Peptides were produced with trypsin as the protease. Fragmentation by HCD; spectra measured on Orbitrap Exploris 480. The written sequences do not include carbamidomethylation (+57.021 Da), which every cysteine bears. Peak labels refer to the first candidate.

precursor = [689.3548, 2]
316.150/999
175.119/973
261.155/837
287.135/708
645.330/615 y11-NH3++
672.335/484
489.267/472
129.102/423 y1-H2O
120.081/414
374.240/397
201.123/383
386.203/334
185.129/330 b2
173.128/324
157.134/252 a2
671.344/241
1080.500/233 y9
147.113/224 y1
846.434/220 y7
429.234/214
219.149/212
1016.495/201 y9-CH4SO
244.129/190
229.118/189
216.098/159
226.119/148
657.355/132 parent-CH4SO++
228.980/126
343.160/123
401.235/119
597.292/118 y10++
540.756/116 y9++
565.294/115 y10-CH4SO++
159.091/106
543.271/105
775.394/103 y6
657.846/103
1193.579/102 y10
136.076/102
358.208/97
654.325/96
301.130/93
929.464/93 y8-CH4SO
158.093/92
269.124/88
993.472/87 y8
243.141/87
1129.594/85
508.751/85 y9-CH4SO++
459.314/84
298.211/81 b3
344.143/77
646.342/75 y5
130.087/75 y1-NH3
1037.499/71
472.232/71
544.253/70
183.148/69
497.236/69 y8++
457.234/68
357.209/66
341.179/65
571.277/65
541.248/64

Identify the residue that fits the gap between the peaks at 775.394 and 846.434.
With a residue mass of 71.037, alanine (A) matches the gap of 71.040.

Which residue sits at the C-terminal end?
Lysine, i.e. K.

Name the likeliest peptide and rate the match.
1. ALLSM[+15.9949]AEEDRVK, probability 0.99

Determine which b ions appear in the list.
b2 and b3.

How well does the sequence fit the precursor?
The calculated m/z comes out at 689.3558, for an error of -1.4 ppm.

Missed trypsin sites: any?
Yes, 1; the enzyme did not cut after R10.

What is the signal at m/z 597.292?
m/z 597.292 is labelled y10++, which refers to the last 10 residues (LSMAEEDRVK), charge 2+.